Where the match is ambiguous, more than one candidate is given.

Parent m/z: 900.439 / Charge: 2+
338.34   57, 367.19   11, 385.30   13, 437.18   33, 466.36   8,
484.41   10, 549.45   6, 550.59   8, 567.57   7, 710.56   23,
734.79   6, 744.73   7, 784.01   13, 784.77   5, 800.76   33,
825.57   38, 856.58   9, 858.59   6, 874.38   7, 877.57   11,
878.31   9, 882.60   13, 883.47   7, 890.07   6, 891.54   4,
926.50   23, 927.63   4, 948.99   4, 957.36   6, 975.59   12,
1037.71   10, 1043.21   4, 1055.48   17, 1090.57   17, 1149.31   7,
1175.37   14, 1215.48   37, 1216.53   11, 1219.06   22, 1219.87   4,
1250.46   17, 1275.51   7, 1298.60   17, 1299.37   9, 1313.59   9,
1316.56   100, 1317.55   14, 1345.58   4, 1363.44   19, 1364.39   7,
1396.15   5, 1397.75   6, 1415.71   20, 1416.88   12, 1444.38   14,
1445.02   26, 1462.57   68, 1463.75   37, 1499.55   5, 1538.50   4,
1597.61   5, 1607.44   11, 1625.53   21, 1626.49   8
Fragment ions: 338.34 = y2 +YR; 437.18 = y3 +V; 710.56 = y5 +C[+57.0215]L; 825.57 = y6 +D; 926.50 = y7 +T; 1055.48 = y8 +E; 1215.48 = y9 +C[+57.0215]; 1316.56 = y10 +T; 1415.71 = y11 +V; 800.76 = y13++ +LA; 385.30 = b4; 484.41 = b5 +V; 874.38 = b8 +TC[+57.0215]E; 975.59 = b9 +T; 1090.57 = b10 +D; 1250.46 = b11 +C[+57.0215]; 1363.44 = b12 +L; 1462.57 = b13 +V; 1625.53 = b14 +Y; 1298.60 = y10-H2O; 1397.75 = y11-H2O; 734.79 = y12-H2O++; 367.19 = b4-H2O; 466.36 = b5-H2O; 957.36 = b9-H2O; 1345.58 = b12-H2O; 891.54 = parent-H2O++; 927.63 = y7 iso1; 1216.53 = y9 iso1; 1317.55 = y10 iso1; 1364.39 = b12 iso1; 1416.88 = y11 iso1; 1463.75 = b13 iso1; 1626.49 = b14 iso1
Top candidate: SILAVTC[+57.0215]ETDC[+57.0215]LVYR (confident, 99%)
Formula: C76H126N20O26S2; Matched intensity: 73%; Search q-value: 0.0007; Measured neutral mass: 1798.863 Da

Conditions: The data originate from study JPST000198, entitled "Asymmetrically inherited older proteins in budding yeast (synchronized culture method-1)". Sample: Saccharomyces cerevisiae. The protease here was trypsin. Mass spectrometer used: LTQ Orbitrap. Fragments were measured at unit resolution, so match them within 0.5 m/z.